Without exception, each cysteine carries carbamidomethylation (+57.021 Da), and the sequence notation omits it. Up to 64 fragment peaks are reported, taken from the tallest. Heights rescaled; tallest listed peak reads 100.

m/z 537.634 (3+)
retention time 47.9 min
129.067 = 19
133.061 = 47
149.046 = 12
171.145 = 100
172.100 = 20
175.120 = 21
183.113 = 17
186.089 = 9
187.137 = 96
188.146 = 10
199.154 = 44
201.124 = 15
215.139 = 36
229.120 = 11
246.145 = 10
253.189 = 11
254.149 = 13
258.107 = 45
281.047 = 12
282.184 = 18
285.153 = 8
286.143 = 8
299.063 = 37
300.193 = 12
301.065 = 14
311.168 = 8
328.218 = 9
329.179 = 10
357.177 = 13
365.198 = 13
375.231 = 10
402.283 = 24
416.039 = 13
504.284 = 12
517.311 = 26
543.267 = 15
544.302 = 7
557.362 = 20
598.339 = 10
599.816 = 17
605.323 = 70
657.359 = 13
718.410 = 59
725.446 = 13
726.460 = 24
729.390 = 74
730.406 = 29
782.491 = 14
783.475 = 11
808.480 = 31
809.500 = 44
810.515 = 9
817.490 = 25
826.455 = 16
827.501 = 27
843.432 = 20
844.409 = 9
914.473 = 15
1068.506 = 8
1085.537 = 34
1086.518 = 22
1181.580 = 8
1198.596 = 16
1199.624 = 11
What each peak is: 175.120 is y1+ +R | 402.283 is y3+ +KV | 517.311 is y4+ +D | 729.390 is y6+ +PD | 365.198 is y6++ | 843.432 is y7+ +N | 914.473 is y8+ +A | 1085.537 is y10+ +GN | 543.267 is y10++ | 599.816 is y11++ +I | 300.193 is b3+ +VVT | 1068.506 is y10-NH3+ | 1181.580 is y11-NH3+ | 282.184 is b3-H2O+
Best hit: VVTIIGNANPDDKVR
How sure: 0.95
PTMs: none | Calculated mass: 1609.8788 Da | Explained intensity: 21% | Species: Streptococcus pneumoniae

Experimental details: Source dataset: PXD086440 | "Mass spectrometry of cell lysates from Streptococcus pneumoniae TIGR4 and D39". The study's record names Streptococcus pneumoniae TIGR4 and Streptococcus pneumoniae D39. Recorded for this sample: strain: TIGR4; genotype: wild type; material: cell lysate; extract: size-exclusion fractions 4-5, >10 kDa, SDS-PAGE band. Digestion enzyme: trypsin. Measurements were performed with Q Exactive HF as the instrument.